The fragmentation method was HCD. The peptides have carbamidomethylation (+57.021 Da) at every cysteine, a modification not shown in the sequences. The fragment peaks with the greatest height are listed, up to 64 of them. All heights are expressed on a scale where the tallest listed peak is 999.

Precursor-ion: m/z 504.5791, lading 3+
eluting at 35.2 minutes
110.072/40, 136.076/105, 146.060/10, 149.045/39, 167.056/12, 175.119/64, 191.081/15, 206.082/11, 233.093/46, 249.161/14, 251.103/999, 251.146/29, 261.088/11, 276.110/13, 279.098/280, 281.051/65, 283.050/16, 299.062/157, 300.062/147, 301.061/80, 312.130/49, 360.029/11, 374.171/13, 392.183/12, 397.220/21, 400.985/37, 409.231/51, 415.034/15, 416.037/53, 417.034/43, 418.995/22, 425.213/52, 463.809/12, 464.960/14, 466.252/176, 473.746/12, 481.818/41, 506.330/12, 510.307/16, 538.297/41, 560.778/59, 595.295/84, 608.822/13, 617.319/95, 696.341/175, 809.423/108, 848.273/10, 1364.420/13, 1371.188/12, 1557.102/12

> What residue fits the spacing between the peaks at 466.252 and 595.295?
With a residue mass of 129.043, glutamate (E) matches the gap of 129.043.

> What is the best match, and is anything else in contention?
* DYLSSHLTEGPHR, very high

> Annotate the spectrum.
110.07 (imm(H)) | 136.08 (imm(Y)) | 175.12 (y1+) | 251.10 (a2+) | 261.09 (b2-H2O+) | 279.10 (b2+) | 312.13 (internal SSH) | 374.17 (b3-H2O+) | 392.18 (b3+) | 409.23 (y3+) | 425.21 (internal LSSH) | 466.25 (y4+) | 473.75 (y8++) | 560.78 (y10++) | 595.30 (y5+) | 617.32 (y11++) | 696.34 (y6+) | 809.42 (y7+)

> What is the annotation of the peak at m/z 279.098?
Peak m/z 279.098 -> b2+: the first 2 residues (DY), charge 1+.

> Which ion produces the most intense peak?
Assignment for m/z 251.103: a2+, i.e. the first 2 residues (DY), charge 1+, minus CO.

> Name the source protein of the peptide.
Tudor-interacting repair regulator protein (NUDT16L1, Q9BRJ7), residues 95 to 107.

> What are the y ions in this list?
y1, y3, y4, y5, y6, y7, y8, y10 and y11.